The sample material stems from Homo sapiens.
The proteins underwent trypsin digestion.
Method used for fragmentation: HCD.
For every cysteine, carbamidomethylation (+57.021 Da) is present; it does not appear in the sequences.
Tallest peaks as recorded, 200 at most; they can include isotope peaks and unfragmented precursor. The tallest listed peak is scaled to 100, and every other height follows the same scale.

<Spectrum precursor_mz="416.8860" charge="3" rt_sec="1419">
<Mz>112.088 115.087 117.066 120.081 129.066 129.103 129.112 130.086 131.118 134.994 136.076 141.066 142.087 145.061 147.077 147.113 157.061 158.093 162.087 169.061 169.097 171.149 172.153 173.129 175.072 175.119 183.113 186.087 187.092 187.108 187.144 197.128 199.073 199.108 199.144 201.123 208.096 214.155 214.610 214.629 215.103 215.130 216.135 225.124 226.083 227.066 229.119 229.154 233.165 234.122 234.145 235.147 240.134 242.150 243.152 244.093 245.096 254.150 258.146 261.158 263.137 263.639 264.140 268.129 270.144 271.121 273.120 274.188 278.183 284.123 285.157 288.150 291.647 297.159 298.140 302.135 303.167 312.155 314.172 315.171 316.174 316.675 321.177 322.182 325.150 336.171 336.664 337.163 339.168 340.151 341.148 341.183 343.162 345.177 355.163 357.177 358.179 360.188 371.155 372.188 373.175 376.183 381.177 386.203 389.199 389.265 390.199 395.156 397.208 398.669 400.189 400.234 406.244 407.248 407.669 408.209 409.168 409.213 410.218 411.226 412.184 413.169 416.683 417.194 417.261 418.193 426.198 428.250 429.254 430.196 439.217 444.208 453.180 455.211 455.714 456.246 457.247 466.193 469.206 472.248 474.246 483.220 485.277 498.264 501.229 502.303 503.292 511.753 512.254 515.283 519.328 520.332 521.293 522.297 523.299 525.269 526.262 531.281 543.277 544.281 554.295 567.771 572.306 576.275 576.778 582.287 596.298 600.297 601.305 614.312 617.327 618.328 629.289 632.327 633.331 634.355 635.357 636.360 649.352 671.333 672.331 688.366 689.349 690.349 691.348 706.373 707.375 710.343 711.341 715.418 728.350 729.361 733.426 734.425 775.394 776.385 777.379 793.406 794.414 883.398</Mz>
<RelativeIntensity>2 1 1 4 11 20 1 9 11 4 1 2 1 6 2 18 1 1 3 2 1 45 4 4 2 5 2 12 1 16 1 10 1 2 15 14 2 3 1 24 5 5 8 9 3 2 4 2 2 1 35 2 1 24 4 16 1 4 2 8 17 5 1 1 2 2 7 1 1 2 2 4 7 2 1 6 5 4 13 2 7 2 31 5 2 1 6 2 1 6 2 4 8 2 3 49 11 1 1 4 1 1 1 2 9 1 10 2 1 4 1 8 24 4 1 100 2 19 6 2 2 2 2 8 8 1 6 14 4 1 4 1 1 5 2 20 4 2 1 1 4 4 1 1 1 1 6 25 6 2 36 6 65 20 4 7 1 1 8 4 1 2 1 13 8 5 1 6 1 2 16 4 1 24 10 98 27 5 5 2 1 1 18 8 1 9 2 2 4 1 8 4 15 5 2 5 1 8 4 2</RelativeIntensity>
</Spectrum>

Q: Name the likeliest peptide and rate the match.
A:
* LQDVSGQLSSSK [confident, 99%]

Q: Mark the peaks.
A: y1 (147.113) | y2 (234.145) | y3 (321.177) | y4 (408.209) | y5 (521.293) | y6 (649.352) | y7 (706.373) | y8 (793.406) | y8++ (397.208) | b2 (242.150) | b3 (357.177) | b4 (456.246) | b5 (543.277) | b6 (600.297) | y1-H2O (129.103) | y1-NH3 (130.086) | y2-H2O (216.135) | y3-H2O (303.167) | y4-H2O (390.199) | y6-NH3 (632.327) | y6-H2O++ (316.174) | y7-H2O (688.366) | y7-NH3 (689.349) | y7-NH3++ (345.177) | y8-H2O (775.394) | y8-NH3 (776.385) | b2-NH3 (225.124) | b3-H2O (339.168) | b3-NH3 (340.151) | b4-NH3 (439.217) | b5-H2O (525.269) | b6-H2O (582.287) | b7-H2O (710.343) | a2 (214.155) | a4 (428.250) | a5 (515.283) | a6 (572.306) | int. SG-CO (117.066) | int. SG (145.061) | int. SS-CO (147.077) | int. SS-H2O (157.061) | int. GQ-CO (158.093) | int. VS-H2O (169.097) | int. LS-CO (173.129) | int. SS (175.072) | int. LS-H2O (183.113) | int. GQ (186.087) | int. VS (187.108) | int. LS (201.123) | int. DV (215.103) | int. QD (244.093) | int. SGQ (273.120) | int. DVS-H2O (284.123) | int. DVS (302.135) | int. QDV (343.162) | int. VSGQ (372.188) | int. SGQL (386.203) | int. QDVS (430.196) | int. GQ isotope (187.092) | y2 isotope (235.147) | b2 isotope (243.152) | int. QD isotope (245.096) | y6-H2O++ isotope (316.675) | y3 isotope (322.182) | b3 isotope (358.179) | y4 isotope (409.213) | y4 2nd isotope (410.218) | a4 isotope (429.254) | b4 isotope (457.247) | y5 isotope (522.297) | y5 2nd isotope (523.299) | b5 isotope (544.281) | b6 isotope (601.305) | y6-NH3 isotope (633.331) | y7-NH3 isotope (690.349) | y7-NH3 2nd isotope (691.348) | y7 isotope (707.375) | y8 isotope (794.414)